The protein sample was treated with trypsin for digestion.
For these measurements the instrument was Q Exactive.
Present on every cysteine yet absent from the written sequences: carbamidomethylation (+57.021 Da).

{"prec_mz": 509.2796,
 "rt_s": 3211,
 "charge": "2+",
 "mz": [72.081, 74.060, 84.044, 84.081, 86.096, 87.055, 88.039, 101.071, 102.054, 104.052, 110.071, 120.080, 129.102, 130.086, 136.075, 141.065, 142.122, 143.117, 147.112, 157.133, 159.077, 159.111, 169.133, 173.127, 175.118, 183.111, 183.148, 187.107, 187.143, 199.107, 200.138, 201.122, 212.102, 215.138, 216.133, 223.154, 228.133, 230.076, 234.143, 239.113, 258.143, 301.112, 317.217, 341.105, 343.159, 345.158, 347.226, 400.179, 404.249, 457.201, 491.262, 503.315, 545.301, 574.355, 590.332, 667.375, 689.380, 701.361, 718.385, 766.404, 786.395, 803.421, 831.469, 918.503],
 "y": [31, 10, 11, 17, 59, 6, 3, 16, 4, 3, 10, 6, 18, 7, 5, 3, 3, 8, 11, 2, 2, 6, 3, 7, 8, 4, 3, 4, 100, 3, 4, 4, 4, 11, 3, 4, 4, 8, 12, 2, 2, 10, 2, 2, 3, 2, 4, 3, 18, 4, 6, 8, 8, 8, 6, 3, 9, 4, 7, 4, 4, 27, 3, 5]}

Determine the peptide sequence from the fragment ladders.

Precursor neutral mass is 1016.545 Da (m/z 509.2796, charge state 2+).

y ions: C-terminus first, starting mass water plus a proton (19.018):
y1 147.112: +128.094 = K
y2 234.143: +87.031 = S
y3 347.226: +113.083 = L/I
y4 404.249: +57.023 = G
y5 503.315: +99.066 = V
y6 574.355: +71.040 = A
y7 689.380: +115.025 = D
y8 803.421: +114.041 = N
The gap from the last y ion to the whole peptide (MH+) is 214.13, which corresponds to a gap consistent with L/I + T

Together the steps give <gap 214.13>NDAVGLSK, with each open stretch written as its mass. I and L are not distinguished.

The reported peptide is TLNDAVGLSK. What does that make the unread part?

214.13 = TL (calculated 214.132)
Its calculated mass is 1016.550 Da, and the precursor gives 1016.545.

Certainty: firm
Fragment annotation: Imm-V at 72.081, a1 at 74.060, Imm-K-NH3 at 84.081, Imm-L/I at 86.096, Imm-N at 87.055, Imm-D at 88.039, y1-H2O at 129.102, y1-NH3 at 130.086, y1 at 147.112, int LS-CO at 173.127, int LS-H2O at 183.111, a2 at 187.143, int LN-CO at 200.138, int LS at 201.122, b2 at 215.138, y2-H2O at 216.133, int LN at 228.133, int ND at 230.076, y2 at 234.143, int GLS at 258.143, int NDA at 301.112, int LND at 343.159, y3 at 347.226, int NDAV at 400.179, y4 at 404.249, y5 at 503.315, y6 at 574.355, y7 at 689.380, b8-H2O at 766.404, y8-NH3 at 786.395, y8 at 803.421